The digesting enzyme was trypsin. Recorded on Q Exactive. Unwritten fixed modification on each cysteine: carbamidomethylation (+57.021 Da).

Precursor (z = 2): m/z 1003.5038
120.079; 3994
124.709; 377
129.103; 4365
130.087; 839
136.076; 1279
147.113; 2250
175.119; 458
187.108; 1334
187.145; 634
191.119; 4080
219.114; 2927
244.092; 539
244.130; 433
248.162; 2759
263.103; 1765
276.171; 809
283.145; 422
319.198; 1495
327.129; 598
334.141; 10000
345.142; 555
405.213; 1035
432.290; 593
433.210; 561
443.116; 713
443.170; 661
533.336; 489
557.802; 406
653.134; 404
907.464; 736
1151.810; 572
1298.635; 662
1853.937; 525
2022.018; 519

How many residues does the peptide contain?
Length: 17 residues.

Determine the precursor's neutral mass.
2004.993 Da, found by subtracting 1.00728 from the m/z and multiplying the difference by 2.

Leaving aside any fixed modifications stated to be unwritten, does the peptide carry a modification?
No, nothing to report.

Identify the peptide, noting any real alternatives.
AFDVFKDYIMNETLATK
Reliability: 99%

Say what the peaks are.
120.079 F immonium, 129.103 y1-H2O, 130.087 y1-NH3, 136.076 Y immonium, 147.113 y1, 191.119 a2, 219.114 b2, 244.092 int(NE), 244.130 int(KD), 248.162 y2, 263.103 int(FD), 276.171 int(FK), 319.198 y3, 327.129 int(NET-H2O), 334.141 b3, 345.142 int(NET), 405.213 a4, 433.210 b4, 533.336 y5, 907.464 y8, 1298.635 y11